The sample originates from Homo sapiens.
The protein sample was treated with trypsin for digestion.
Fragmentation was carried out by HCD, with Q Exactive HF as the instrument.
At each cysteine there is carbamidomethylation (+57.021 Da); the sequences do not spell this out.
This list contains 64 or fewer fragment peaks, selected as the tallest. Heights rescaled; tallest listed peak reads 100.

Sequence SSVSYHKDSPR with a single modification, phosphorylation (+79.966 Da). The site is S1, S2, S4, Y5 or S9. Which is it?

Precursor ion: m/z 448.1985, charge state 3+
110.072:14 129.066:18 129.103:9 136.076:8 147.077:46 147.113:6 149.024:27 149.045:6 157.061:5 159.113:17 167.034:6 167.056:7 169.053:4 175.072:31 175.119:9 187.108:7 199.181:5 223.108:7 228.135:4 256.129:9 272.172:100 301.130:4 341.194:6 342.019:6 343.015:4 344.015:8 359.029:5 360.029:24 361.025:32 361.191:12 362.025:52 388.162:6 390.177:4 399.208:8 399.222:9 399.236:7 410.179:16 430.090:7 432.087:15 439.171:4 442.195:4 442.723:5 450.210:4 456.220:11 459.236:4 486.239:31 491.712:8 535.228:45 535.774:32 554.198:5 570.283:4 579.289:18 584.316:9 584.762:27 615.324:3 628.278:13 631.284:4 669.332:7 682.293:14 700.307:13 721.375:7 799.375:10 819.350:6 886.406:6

The answer is S9, corresponding to SSVSYHKDS(ph)PR. When tested against y6 2+ at 410.179, y5 at 682.293 and y6 at 819.350, the placement at S9 holds and the placement at Y5 does not. For y6 2+ at 410.179, y7 2+ at 491.712 and y5 at 682.293, S9 gives a match and placement on S4 gives none. S9 fits b2 at 175.072, y8 2+ at 535.228 and y9 2+ at 584.762; the alternative, S2, fails to.

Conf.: 0.99
Interpreted peaks: 110.072 [imm H], 136.076 [imm Y], 147.077 [a2], 157.061 [b2-H2O], 159.113 [int SV-CO], 175.072 [b2], 175.119 [y1], 187.108 [int SV], 256.129 [b3-H2O], 272.172 [y2], 301.130 [int YH], 341.194 [y3-H3PO4], 361.191 [y6-H3PO4 2+], 388.162 [int SYH], 390.177 [y9 3+], 410.179 [y6 2+], 439.171 [y3], 442.195 [precursor-H2O 3+], 442.723 [y7-H3PO4 2+], 456.220 [y4-H3PO4], 486.239 [y8-H3PO4 2+], 491.712 [y7 2+], 535.228 [y8 2+], 535.774 [y9-H3PO4 2+], 554.198 [y4], 579.289 [y10-H3PO4 2+], 584.316 [y5-H3PO4], 584.762 [y9 2+], 628.278 [y10 2+], 682.293 [y5], 721.375 [y6-H3PO4], 819.350 [y6], 886.406 [b8-H2O]